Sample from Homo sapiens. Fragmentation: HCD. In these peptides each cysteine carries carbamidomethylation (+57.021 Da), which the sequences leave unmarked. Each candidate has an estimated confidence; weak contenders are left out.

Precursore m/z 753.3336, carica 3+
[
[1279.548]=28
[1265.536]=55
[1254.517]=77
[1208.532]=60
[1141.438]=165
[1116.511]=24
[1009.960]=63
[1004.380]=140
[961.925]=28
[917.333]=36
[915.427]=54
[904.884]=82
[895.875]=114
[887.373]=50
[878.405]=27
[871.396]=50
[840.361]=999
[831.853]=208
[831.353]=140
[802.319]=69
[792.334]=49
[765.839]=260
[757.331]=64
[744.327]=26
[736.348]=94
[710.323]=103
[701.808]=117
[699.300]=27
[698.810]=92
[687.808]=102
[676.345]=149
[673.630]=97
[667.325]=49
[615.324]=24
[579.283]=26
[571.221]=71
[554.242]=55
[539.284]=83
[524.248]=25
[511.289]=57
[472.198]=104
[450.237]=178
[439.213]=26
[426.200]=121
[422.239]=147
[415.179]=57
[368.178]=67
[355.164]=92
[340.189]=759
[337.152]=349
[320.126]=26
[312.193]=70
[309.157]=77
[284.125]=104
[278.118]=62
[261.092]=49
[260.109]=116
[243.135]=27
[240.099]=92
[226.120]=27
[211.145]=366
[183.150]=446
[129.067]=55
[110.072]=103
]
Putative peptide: (-17.03)-QQPLEPGEAALHSDSQDGHQM
Estimated confidence: firm
Theoretical neutral mass: 2256.9706 Da
Precursor error: +3.7 ppm
Matched intensity: 75%
Cleavages seen: 12 of 20
Protein's organism: Homo sapiens
Precursor neutral mass: 2256.979 Da
Order taken from the database: Q1-Q2, P6-E8, S13-D14, S15-D17, Q20-M21
Peak annotations: 278.12 = y2 | 415.18 = y3 | 472.20 = y4 | 802.32 = y7 | 1004.38 = y9 | 1141.44 = y10 | 571.22 = y10^2+ | 1254.52 = y11 | 698.81 = y13^2+ | 840.36 = y16^2+ | 904.88 = y17^2+ | 1009.96 = y19^2+ | 240.10 = b2 | 337.15 = b3 | 450.24 = b4 | 579.28 = b5 | 260.11 = y2-H2O | 261.09 = y2-NH3 | 831.35 = y16-H2O^2+ | 831.85 = y16-NH3^2+ | 895.88 = y17-H2O^2+ | 320.13 = b3-NH3 | 915.43 = b9-H2O | 309.16 = a3 | 422.24 = a4 | 183.15 = internal PL-CO | 211.15 = internal PL | 226.12 = internal QP | 243.14 = internal LE | 284.13 = internal EPG | 340.19 = internal PLE | 355.16 = internal PGEA | 426.20 = internal PGEAA | 539.28 = internal PGEAAL | 110.07 = imm H